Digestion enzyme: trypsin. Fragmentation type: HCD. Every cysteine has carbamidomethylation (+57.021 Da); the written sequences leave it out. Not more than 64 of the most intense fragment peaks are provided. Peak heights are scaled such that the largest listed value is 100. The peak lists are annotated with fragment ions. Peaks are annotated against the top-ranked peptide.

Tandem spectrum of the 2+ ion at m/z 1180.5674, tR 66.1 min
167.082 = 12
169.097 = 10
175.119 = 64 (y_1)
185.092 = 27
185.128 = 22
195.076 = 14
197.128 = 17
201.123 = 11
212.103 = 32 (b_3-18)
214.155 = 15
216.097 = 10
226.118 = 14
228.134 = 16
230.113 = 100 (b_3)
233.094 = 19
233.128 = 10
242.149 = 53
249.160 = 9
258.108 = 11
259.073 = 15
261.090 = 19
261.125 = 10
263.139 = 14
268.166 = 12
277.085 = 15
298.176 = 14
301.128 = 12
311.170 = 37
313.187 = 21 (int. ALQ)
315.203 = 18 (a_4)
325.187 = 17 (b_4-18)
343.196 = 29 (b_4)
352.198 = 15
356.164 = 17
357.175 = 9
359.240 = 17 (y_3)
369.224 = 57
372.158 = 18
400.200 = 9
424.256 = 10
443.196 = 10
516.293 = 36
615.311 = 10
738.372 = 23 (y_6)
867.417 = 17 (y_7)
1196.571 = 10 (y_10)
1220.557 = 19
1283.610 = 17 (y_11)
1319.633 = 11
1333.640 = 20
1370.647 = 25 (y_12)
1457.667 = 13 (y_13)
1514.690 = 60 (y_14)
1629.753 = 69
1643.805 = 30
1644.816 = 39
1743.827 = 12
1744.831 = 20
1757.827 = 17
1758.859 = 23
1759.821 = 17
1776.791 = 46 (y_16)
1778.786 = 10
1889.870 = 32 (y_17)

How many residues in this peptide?
A total of 22 residues.

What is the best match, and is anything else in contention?
SAALQLFDGSSSSLEESYEALR
Certainty: 99%

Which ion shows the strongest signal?
m/z 230.113 represents b_3, namely the first 3 residues (SAA), charge 1+.